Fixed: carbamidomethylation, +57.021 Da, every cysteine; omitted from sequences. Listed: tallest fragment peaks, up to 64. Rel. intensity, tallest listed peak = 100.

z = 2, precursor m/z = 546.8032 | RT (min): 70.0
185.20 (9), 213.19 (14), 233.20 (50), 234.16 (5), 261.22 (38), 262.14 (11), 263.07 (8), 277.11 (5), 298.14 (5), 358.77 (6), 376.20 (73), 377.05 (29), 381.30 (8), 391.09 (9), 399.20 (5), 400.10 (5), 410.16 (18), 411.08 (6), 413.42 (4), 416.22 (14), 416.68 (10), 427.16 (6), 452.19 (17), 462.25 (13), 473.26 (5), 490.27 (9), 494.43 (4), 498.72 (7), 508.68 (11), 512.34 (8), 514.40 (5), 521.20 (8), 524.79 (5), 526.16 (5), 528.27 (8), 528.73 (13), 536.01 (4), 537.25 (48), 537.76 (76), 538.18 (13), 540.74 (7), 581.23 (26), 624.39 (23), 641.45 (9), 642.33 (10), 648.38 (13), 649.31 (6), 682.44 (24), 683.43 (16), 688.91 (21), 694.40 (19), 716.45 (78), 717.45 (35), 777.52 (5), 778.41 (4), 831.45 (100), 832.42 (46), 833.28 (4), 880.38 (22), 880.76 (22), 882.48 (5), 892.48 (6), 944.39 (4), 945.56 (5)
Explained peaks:
| m/z | ion |
|---|---|
| 185.20 | a2+ |
| 213.19 | b2+ |
| 381.30 | b4-H2O+ |
| 399.20 | b4+ |
| 452.19 | y4+ |
| 490.27 | y9++ |
| 494.43 | b5-H2O+ |
| 512.34 | b5+ |
| 537.76 | precursor-H2O++ |
| 581.23 | y5+ |
| 641.45 | b6+ |
| 694.40 | y6+ |
| 880.38 | y8+ |
Call: LVSVLEGGYR
Match confidence: high, 99%
Alternative assignments: none close
Mods: none
Matched intensity: 20%
Bond coverage: 5 of 9
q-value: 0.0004
Protein: Histone deacetylase domain-containing protein (AB1Y20_022493, A0AB34JJ02)
Position in protein: 727-736
Species: Prymnesium parvum
Precursor neutral mass: 1091.592 Da

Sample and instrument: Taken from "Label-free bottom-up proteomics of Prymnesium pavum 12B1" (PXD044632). Taxonomy: Prymnesium parvum. The enzyme used for digestion was trypsin. Instrument: Orbitrap Fusion (fragmentation by CID). Fragment masses are of low resolution, good to about 0.5 m/z.